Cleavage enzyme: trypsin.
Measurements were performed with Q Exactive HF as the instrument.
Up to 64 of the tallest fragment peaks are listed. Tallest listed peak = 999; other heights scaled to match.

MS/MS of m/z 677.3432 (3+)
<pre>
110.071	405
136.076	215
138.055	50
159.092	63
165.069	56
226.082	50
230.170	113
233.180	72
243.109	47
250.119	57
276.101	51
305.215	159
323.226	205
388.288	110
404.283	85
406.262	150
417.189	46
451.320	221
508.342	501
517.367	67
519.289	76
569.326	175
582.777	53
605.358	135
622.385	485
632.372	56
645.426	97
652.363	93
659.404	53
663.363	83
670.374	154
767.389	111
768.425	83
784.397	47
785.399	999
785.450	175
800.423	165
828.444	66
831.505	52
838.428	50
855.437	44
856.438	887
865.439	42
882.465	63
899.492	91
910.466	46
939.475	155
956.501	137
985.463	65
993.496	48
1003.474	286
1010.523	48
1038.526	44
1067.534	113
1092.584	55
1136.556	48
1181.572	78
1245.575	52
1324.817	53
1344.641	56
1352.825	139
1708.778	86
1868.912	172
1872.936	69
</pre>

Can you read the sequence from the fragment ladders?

The precursor sits at m/z 677.3432 with charge 3+, so the neutral mass is 2029.008 Da.

Stepping through the y ions from the C-terminus, beginning from water plus a proton (19.018):
y1 451.320: +432.302 = K(+304.21)
y2 508.342: +57.022 = G
y3 622.385: +114.043 = N
y4 785.450: +163.065 = Y
y5 899.492: +114.042 = N
Between the last y ion and the whole peptide (MH+): 1130.52 = an unassigned stretch

b ions, from the N-terminus, starting at a proton (1.007):
b1 406.262: +405.255 = T with the terminal +304.21
b2 569.326: +163.064 = Y
b3 670.374: +101.048 = T
b4 785.399: +115.025 = D
b5 856.438: +71.039 = A
b6 1003.474: +147.036 = M(+15.99)
b8 1245.575: +242.101 = a gap that fits N + Q (order open)

Joining the ladders at b 1003.474 and y 899.492: 128.06 = Q

Assigned peptide (tmtpro)-TYTDAM(ox)QNYNGK(tmtpro), theoretical mass 2029.007 Da.

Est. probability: 0.99
What each peak is: 136.076 (Imm-Y) | 243.109 (internal QN) | 276.101 (internal M(ox)Q) | 305.215 (whole tag) | 406.262 (b1+) | 451.320 (y1+) | 508.342 (y2+) | 569.326 (b2+) | 605.358 (y3-NH3+) | 622.385 (y3+) | 652.363 (b3-H2O+) | 670.374 (b3+) | 767.389 (b4-H2O+) | 768.425 (y4-NH3+) | 785.399 (b4+) | 785.450 (y4+) | 828.444 (a5+) | 838.428 (b5-H2O+) | 856.438 (b5+) | 882.465 (y5-NH3+) | 899.492 (y5+) | 939.475 (b6-CH4SO+) | 985.463 (b6-H2O+) | 1003.474 (b6+) | 1010.523 (y6-NH3+) | 1067.534 (b7-CH4SO+) | 1181.572 (b8-CH4SO+) | 1245.575 (b8+) | 1344.641 (b9-CH4SO+)